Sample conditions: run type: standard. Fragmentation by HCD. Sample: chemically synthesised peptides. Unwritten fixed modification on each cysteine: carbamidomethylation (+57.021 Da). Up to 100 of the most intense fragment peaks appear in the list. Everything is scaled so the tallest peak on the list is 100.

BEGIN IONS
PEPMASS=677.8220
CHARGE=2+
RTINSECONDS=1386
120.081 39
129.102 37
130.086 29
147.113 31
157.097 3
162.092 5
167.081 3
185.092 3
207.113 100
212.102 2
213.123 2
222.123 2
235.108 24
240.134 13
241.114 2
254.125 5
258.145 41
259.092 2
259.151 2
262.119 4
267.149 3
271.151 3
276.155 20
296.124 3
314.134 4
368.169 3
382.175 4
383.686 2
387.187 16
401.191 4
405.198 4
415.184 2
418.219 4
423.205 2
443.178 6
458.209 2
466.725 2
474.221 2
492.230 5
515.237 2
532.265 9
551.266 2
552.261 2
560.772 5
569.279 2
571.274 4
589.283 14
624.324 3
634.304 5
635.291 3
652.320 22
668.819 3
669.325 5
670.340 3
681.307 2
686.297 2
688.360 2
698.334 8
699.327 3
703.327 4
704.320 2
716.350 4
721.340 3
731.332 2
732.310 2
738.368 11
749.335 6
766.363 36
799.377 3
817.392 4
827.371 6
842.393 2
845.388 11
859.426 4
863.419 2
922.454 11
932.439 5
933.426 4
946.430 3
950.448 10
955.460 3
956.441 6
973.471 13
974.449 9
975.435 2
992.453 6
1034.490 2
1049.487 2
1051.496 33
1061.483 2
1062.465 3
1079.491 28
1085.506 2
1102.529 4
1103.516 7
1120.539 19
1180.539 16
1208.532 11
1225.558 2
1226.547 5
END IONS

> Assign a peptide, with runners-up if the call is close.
{"SFFNRNPSEEK": 0.99}

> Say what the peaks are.
  207.11 a2
  258.15 y2-H2O
  120.08 Imm-F
  129.10 y1-H2O
  766.36 b6
  1051.50 a9
  147.11 y1
  130.09 y1-NH3
  1079.49 b9
  235.11 b2
  652.32 b5
  276.16 y2
  1120.54 y9
  387.19 y3-H2O
  1180.54 a10
  589.28 y5
  973.47 y8
  922.45 a8
  738.37 a6
  1208.53 b10
  950.45 b8
  532.27 int(FNRN)
  1103.52 y9-NH3
  956.44 y8-NH3
  749.34 b6-NH3
  443.18 int(PSEE)
  492.23 y4
  932.44 b8-H2O
  560.77 y9^2
  634.30 y10^2
  418.22 int(FNR)
  703.33 y6
  571.27 y5-H2O
  405.20 y3
  1102.53 y9-H2O
  859.43 y7
  314.13 int(PSE)
  382.18 b3
  933.43 b8-NH3
  262.12 int(FN)
  296.12 int(PSE-H2O)
  624.32 a5
  157.10 int(PS-CO)
  635.29 b5-NH3
  167.08 int(PS-H2O)
  668.82 precursor-H2O^2
  955.46 y8-H2O
  1062.47 b9-NH3
  185.09 int(PS)
  271.15 int(NR)
  383.69 b6^2
  863.42 b7
  1061.48 b9-H2O
  466.73 b8-H2O^2
  212.10 int(NP)
  842.39 y7-NH3
  474.22 y4-H2O
  686.30 y6-NH3
  423.21 b7-H2O^2
  552.26 y9-NH3^2
  259.09 int(EE)

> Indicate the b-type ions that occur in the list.
b2, b3, b5, b6, b7, b8, b9 and b10.

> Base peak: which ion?
The ion a2 gives the peak at m/z 207.113; it corresponds to the first 2 residues (SF), charge 1+, minus CO.

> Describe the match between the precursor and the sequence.
The mass error is -1.4 ppm, as the calculated m/z is 677.8229.